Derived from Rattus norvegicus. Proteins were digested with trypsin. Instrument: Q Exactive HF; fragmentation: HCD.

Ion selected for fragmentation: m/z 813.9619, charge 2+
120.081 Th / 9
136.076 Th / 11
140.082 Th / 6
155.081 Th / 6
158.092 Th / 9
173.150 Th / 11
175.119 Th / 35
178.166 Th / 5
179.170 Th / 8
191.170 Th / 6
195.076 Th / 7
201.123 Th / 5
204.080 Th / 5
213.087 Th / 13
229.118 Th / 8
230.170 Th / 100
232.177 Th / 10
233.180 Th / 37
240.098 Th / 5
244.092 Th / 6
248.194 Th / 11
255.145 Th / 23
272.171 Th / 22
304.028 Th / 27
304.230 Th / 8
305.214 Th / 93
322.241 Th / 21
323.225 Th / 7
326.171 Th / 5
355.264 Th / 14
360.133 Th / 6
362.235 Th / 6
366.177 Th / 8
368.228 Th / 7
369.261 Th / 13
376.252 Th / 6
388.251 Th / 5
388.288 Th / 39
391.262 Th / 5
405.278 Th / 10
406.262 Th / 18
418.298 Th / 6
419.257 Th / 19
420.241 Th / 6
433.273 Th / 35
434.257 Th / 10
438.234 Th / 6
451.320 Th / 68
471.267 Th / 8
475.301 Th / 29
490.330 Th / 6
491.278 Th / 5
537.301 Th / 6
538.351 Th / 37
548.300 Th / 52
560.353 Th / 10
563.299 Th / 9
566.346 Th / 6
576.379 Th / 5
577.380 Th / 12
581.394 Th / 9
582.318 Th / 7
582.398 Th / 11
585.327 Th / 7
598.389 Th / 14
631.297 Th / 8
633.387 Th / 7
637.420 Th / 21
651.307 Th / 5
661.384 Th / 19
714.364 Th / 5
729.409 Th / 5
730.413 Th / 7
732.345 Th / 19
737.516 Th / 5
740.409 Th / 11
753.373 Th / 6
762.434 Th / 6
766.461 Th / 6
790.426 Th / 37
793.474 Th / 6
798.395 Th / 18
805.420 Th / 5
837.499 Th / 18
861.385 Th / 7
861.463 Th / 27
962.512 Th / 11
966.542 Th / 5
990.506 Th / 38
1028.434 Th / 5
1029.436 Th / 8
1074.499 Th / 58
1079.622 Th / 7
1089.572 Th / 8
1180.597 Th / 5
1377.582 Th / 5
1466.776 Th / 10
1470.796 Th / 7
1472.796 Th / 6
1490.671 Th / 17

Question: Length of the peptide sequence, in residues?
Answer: It has 9 residues.

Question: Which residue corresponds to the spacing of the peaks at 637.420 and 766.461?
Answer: The interval measures 129.041 and matches glutamate (E), residue mass 129.043.

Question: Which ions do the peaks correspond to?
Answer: 451.32 y1 +K(tmtpro), 538.35 y2 +S, 637.42 y3 +V, 766.46 y4 +E, 837.50 y5 +A, 419.26 y5^2, 966.54 y6 +E, 1079.62 y7 +L, 433.27 b1 +(tmtpro)-Q, 548.30 b2 +D, 661.38 b3 +L, 790.43 b4 +E, 861.46 b5 +A, 990.51 b6 +E, 1089.57 b7 +V, 405.28 a1, 633.39 a3, 762.43 a4, 962.51 a6, 305.21 cleaved tag

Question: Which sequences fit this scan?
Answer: (tmtpro)-QDLEAEVSK(tmtpro) (prob. 0.99)

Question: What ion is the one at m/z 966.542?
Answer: m/z 966.542 is y6: the last 6 residues (EAEVSK), charge 1+.

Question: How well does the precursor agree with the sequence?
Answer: Taking 813.9633 as the calculated m/z, the error equals -1.8 ppm.

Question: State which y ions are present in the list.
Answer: y1, y2, y3, y4, y5, y6 and y7.